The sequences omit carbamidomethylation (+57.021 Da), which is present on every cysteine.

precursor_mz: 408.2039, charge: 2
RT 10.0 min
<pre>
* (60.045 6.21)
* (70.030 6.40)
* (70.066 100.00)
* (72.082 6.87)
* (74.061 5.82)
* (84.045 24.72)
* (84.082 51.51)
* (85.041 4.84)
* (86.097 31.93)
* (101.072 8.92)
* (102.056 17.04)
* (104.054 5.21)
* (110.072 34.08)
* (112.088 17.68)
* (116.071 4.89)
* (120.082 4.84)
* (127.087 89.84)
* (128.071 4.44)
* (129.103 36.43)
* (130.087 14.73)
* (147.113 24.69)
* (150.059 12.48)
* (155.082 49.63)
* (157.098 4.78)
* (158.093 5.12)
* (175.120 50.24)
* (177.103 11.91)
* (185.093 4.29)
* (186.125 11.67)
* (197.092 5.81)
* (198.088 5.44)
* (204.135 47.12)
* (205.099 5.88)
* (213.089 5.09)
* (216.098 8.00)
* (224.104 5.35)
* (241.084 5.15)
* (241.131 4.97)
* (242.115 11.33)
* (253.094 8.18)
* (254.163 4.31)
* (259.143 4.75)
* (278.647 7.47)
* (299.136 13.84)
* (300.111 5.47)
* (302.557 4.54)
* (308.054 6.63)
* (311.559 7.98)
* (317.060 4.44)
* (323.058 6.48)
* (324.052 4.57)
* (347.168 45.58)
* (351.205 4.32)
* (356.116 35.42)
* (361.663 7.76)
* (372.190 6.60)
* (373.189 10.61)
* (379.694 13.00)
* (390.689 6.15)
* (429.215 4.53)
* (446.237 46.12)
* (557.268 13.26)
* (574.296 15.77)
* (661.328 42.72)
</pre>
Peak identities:
immonium S	60.045
immonium P	70.066
immonium V	72.082
immonium Q-NH3	84.045
immonium Q	101.072
immonium R-NH3	112.088
a(2)	127.087
internal VG-CO	129.103
b(2)	155.082
internal VG	157.098
y(1)-NH3	158.093
y(1)	175.120
internal PS	185.093
internal SQ-H2O	198.088
internal SQ	216.098
b(3)-H2O	224.104
b(3)	242.115
y(5)-H2O^2+	278.647
y(3)	347.168
internal SQVG	372.190
y(7)^2+	379.694
y(4)-NH3	429.215
y(4)	446.237
y(5)-NH3	557.268
y(5)	574.296
y(6)	661.328
Assignment: GPSQVGDR
Estimated confidence: 0.99
PTMs: none; Formula: C32H54N12O13; Precursor error: -0.1 ppm; Intensity explained: 58%; From protein: Acyl-coenzyme A thioesterase 11 (ACOT11, Q8WXI4); Protein positions: 274-281

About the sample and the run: Sampled organism(s): Homo sapiens. Sample conditions: time: 7 h; method: label-free. Digestion enzyme: trypsin. How were the ions fragmented? By HCD.